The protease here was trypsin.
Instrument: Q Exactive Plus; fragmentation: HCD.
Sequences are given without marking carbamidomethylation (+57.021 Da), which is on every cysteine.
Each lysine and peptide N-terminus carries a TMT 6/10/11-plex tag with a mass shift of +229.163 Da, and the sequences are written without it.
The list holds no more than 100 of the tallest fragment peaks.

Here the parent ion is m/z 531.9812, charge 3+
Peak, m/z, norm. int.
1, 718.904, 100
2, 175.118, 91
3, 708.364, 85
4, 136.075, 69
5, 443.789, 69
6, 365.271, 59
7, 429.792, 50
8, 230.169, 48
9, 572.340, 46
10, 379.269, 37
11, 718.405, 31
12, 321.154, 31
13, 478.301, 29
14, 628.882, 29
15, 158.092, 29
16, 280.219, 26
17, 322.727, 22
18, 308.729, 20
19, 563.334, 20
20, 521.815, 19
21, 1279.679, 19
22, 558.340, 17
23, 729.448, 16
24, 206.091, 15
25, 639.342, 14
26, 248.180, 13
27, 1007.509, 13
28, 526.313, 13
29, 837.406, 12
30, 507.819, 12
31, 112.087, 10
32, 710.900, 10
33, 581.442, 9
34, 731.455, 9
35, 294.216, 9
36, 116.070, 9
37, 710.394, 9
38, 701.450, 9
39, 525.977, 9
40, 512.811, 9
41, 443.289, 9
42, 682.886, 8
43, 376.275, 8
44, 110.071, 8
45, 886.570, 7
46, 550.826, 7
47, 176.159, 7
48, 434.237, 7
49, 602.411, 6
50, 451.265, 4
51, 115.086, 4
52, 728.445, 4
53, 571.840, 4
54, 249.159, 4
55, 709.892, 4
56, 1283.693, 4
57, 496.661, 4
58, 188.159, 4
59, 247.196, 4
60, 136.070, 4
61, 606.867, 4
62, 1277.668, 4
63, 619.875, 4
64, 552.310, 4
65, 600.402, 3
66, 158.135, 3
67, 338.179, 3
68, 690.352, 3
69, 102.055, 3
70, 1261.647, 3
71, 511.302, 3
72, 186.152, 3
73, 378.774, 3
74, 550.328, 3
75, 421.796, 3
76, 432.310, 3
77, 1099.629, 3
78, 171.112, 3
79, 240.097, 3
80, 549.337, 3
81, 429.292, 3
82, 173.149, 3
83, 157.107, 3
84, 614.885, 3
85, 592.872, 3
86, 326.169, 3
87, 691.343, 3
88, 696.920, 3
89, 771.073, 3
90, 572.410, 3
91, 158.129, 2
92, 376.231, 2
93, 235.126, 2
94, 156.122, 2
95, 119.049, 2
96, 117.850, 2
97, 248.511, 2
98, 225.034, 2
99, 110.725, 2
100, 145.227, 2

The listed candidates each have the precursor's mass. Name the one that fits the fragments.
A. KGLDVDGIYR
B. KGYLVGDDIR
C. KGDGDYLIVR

Candidate A, KGLDVDGIYR.

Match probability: 95%
Matched peaks: imm(R-NH3) = 112.087, imm(Y) = 136.075, y1-H2O = 157.107, y1-NH3 = 158.092, y1 = 175.118, intact tag = 230.169, b1 2+ = 294.216, y2-NH3 = 321.154, b2 2+ = 322.727, y2 = 338.179, b3 2+ = 379.269, y3-NH3 = 434.237, y3 = 451.265, precursor-H2O 3+ = 525.977, precursor-H2O 3+ iso1 = 526.313, b7-H2O 2+ = 563.334, b7 2+ = 572.340, b8-H2O 2+ = 619.875, b8 2+ = 628.882, y7 = 837.406, y9 = 1007.509